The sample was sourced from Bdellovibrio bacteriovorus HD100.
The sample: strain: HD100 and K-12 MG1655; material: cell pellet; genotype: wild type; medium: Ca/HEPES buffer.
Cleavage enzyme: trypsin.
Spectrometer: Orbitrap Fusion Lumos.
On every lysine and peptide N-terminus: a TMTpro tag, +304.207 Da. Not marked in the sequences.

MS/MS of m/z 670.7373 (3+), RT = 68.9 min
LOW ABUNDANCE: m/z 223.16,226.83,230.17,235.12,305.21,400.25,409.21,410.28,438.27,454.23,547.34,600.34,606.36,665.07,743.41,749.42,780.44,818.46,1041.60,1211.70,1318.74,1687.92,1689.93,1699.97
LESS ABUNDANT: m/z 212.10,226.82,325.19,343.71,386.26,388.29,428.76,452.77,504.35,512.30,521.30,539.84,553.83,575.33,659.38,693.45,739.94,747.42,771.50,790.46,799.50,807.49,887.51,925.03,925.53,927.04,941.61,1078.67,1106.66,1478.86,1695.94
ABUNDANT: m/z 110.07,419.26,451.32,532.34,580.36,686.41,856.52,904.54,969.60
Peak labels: 451.32 (y1); 580.36 (y2); 693.45 (y3); 807.49 (y4); 904.54 (y5); 452.77 (y5²⁺); 1041.60 (y6); 521.30 (y6²⁺); 1211.70 (y8); 606.36 (y8²⁺); 1478.86 (y11); 739.94 (y11²⁺); 419.26 (b1); 532.34 (b2); 686.41 (b4); 799.50 (b5); 856.52 (b6); 969.60 (b7); 1106.66 (b8); 553.83 (b8²⁺); 659.38 (b10²⁺); 780.44 (b12²⁺); 790.46 (y4-NH3); 887.51 (y5-NH3); 512.30 (y6-H2O²⁺); 504.35 (a2); 771.50 (a5); 941.61 (a7); 1078.67 (a8); 665.07 (parent-NH3³⁺); 212.10 (int PN); 235.12 (int HP); 325.19 (int PNL); 438.27 (int PGIGL); 454.23 (int PNLE); 575.33 (int PGIGLH); 110.07 (immonium H); 305.21 (whole tag)
Call: NLPGIGLHPNLEK
Conf.: 99%
Mods: only the fixed ones; Elemental formula: C79[13C]14H154N20[15N]4O24; Calculated monoisotopic mass: 2009.1919 Da; Matched intensity: 82%; Backbone bonds with an ion: 11 of 12; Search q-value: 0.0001; Residues the ladder does not order: P3-G4